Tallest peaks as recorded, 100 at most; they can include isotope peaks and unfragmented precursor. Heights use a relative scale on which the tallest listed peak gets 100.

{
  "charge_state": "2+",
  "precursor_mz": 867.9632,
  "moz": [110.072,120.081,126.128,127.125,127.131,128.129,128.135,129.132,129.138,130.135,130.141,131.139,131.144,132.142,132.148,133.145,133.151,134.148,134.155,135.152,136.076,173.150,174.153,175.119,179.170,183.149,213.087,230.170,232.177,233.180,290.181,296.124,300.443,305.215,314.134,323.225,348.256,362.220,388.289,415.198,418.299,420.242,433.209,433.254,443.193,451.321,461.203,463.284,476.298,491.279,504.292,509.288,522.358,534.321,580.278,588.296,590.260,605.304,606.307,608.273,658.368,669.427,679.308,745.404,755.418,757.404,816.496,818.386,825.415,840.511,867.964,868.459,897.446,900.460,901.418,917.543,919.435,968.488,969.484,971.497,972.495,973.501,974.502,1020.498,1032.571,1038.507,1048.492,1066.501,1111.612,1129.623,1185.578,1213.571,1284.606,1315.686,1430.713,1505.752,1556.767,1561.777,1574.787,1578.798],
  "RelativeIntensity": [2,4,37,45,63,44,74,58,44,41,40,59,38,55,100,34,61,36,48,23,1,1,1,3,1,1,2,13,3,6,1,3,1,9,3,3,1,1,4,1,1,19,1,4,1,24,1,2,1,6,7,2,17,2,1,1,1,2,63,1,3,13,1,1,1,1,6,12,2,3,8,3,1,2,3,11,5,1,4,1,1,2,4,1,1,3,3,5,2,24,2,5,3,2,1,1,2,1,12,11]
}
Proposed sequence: [TMTpro]-DADPDTFFAK[TMTpro] 99%
PTMs: a TMTpro tag on the N-terminus and a TMTpro tag on K10
Formula: C67[13C]14H121N13[15N]4O24
Theoretical neutral mass: 1733.9121 Da
Explained intensity: 90%
Bond coverage: 9 of 9
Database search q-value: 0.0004
Organism: Homo sapiens
Interpreted peaks: imm F (120.081), reporter ion (126.128), reporter ion (127.125), reporter ion (127.131), reporter ion (128.129), reporter ion (128.135), reporter ion (129.132), reporter ion (129.138), reporter ion (130.135), reporter ion (130.141), reporter ion (131.139), reporter ion (131.144), reporter ion (132.142), reporter ion (132.148), reporter ion (133.145), reporter ion (133.151), reporter ion (134.148), reporter ion (134.155), reporter ion (135.152), int(DP) (213.087), int(PDT-H2O) (296.124), intact tag (305.215), int(PDT) (314.134), b1 (420.242), y1 (451.321), int(PDTF) (461.203), a2 (463.284), b2 (491.279), y2 (522.358), b3-H2O (588.296), b3 (606.307), int(PDTFF) (608.273), y3 (669.427), int(PDTFFA) (679.308), y4 (816.496), b5 (818.386), p^2+ (867.964), p^2+ iso1 (868.459), b6-H2O (901.418), y5 (917.543), b6 (919.435), y6 (1032.571), a7 (1038.507), b7-H2O (1048.492), b7 (1066.501), y7-H2O (1111.612), y7 (1129.623), a8 (1185.578), b8 (1213.571), b9 (1284.606), y9 (1315.686)

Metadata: Sample origin: Homo sapiens. The digest was prepared with trypsin. Mass spectrometer: Q Exactive HF-X. Charge deconvolution was applied to those fragments whose charge was readable.